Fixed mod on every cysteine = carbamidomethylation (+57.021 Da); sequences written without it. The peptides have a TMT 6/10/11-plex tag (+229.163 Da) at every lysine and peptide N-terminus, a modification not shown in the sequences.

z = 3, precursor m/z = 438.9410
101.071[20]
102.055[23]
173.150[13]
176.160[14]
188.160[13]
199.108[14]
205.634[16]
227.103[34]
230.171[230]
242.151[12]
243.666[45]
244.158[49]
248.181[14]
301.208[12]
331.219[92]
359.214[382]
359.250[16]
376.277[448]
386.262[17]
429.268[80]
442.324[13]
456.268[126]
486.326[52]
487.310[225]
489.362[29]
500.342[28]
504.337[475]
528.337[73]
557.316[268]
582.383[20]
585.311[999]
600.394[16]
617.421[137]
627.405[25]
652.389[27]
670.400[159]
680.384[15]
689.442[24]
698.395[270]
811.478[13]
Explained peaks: {"376.28": "y1 +K", "504.34": "y2 +Q", "617.42": "y3 +L", "359.21": "b1 +E", "456.27": "b2 +P", "585.31": "b3 +E", "698.40": "b4 +I", "811.48": "b5 +L", "359.25": "y1-NH3", "486.33": "y2-H2O", "487.31": "y2-NH3", "244.16": "y2-NH3^2+", "600.39": "y3-NH3", "680.38": "b4-H2O", "331.22": "a1", "557.32": "a3", "670.40": "a4", "199.11": "internal-PE-CO", "227.10": "internal-PE", "242.15": "internal-LQ", "101.07": "immonium Q", "102.06": "immonium E", "230.17": "tag ion"}
Proposed peptide: EPEILQK - secure
Calculated monoisotopic mass: 1313.7960 Da
Precursor mass error: +3.9 ppm
Backbone bonds with an ion: 6 of 6
Protein: Isoleucine--tRNA ligase (ileS, B8FT35)
Position in protein: 24-30

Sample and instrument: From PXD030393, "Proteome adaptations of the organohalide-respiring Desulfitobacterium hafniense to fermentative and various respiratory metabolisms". The sample under study is from Desulfitobacterium hafniense DCB-2. Digestion enzyme: trypsin. Data were collected with HCD fragmentation on Orbitrap Fusion Lumos.